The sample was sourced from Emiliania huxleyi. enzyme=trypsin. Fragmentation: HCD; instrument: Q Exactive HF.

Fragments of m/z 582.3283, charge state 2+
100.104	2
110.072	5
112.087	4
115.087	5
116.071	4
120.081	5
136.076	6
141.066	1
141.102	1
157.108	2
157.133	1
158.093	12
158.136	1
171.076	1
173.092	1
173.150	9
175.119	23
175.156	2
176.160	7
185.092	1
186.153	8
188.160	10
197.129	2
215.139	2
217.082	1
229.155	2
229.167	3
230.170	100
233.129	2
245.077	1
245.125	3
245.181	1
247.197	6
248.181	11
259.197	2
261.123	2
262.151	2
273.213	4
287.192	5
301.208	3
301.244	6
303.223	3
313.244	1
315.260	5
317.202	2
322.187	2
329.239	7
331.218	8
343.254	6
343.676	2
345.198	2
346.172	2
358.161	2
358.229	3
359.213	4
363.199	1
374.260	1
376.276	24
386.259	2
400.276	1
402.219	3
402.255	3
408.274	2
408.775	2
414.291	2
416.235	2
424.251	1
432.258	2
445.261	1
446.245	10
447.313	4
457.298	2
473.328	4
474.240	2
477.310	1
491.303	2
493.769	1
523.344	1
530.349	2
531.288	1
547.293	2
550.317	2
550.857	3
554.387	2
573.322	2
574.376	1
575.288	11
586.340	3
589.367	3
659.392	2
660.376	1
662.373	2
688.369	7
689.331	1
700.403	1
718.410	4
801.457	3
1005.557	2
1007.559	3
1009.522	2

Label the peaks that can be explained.
175.119 is y1 +R, 262.151 is y2 +S, 363.199 is y3 +T, 589.367 is y5 +LL, 718.410 is y6 +E, 331.218 is b1 +[+229.1629]-T, 446.245 is b2 +D, 575.288 is b3 +E, 688.369 is b4 +L, 801.457 is b5 +L, 157.108 is y1-H2O, 158.093 is y1-NH3, 245.125 is y2-NH3, 346.172 is y3-NH3, 700.403 is y6-H2O, 303.223 is a1, 547.293 is a3, 660.376 is a4, 573.322 is p-H2O++, 358.161 is int. DEL, 112.087 is Imm-R-NH3, 230.170 is cleaved tag

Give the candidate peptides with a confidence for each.
  [+229.1629]-TDELLTSR: 99%

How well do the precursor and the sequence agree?
Expected m/z 582.3271; deviation +2.1 ppm.